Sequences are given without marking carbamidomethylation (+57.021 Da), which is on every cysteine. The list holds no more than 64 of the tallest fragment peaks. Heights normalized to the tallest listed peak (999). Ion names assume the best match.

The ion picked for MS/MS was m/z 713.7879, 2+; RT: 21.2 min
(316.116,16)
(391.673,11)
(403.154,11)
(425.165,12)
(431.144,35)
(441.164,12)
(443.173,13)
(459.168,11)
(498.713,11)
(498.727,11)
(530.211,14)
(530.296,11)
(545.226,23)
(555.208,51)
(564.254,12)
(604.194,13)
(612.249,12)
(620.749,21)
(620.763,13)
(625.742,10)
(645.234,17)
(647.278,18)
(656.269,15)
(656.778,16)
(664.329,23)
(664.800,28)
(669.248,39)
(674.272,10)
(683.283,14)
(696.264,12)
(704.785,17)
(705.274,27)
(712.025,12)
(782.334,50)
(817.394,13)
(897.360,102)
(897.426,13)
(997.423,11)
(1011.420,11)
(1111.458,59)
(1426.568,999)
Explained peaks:
ion	m/z
y3+ +HY(ph)R	555.208
y4+ +N	669.248
y5+ +L	782.334
y5++	391.673
y6+ +D	897.360
y7++ +V	498.713
y8+ +D	1111.458
y9++ +E	620.749
y10++ +A	656.269
b3+ +DAE	316.116
b4+ +D	431.144
b5+ +V	530.211
b6+ +D	645.234
y9-NH3++	612.249
y10-H2O++	647.278
precursor-H3PO4++	664.800
precursor-H2O++	704.785
precursor-NH3++	705.274
precursor+	1426.568
Proposed sequence: DAEDVDLNHY(ph)R (prob. 99%)
Modified residues: phosphorylation on Y10; Elemental formula: C56H84N17O25P; Calculated monoisotopic mass: 1425.5562 Da; Mass error: +3.5 ppm; Bond coverage: 8 of 10; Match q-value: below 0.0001; From protein: Protein phosphatase 1 regulatory subunit 7 (PPP1R7, Q15435); Location: 77-87; Neutral mass: 1425.561 Da; Order taken from the database: H9-R11

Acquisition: Derived from Homo sapiens. Recorded for this sample: strain: HEK293T; material: cell lysate; extract: TiO2 phosphopeptide enrichment. Proteins were cut into peptides with trypsin.